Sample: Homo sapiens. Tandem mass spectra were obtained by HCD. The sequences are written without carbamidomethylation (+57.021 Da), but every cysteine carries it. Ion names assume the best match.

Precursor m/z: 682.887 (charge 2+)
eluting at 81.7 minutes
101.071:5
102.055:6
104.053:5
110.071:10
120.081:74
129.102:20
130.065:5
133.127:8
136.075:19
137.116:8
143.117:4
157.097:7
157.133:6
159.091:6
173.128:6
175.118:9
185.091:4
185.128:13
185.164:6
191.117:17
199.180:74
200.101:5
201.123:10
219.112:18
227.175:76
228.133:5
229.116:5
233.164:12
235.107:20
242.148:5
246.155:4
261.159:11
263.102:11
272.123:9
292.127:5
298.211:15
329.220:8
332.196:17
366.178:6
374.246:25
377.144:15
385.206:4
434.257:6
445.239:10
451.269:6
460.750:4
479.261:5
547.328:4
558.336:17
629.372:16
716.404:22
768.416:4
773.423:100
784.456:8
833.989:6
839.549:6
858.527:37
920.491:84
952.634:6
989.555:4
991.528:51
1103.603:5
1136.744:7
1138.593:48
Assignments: 175.118 [y1]; 246.155 [y2]; 558.336 [y5]; 629.372 [y6]; 716.404 [y7]; 773.423 [y8]; 920.491 [y9]; 460.750 [y9^2+]; 991.528 [y10]; 1138.593 [y11]; 227.175 [b2]; 374.246 [b3]; 199.180 [a2]; 157.133 [AL-28 internal]; 185.128 [AL internal]; 191.117 [FA-28 internal]; 200.101 [AQ internal]; 219.112 [FA internal]; 233.164 [LF-28 internal]; 261.159 [LF internal]; 292.127 [FGS internal]; 332.196 [LFA internal]; 366.178 [FAF internal]; 479.261 [LFAF internal]; 101.071 [imm Q]; 120.081 [imm F]
Sequence: ILFAFGSALAQAR [almost certain, 99%]
Mods: none | Formula: C64H101N17O16 | Calculated mass: 1363.7612 Da | Bond coverage: 9 of 12 | From protein: Large ribosomal subunit protein mL37 (MRPL37, Q9BZE1) | Protein positions: 314-326 | Taxon: Homo sapiens | Neutral mass: 1363.759 Da | Residues whose order the peaks leave open: L9-Q11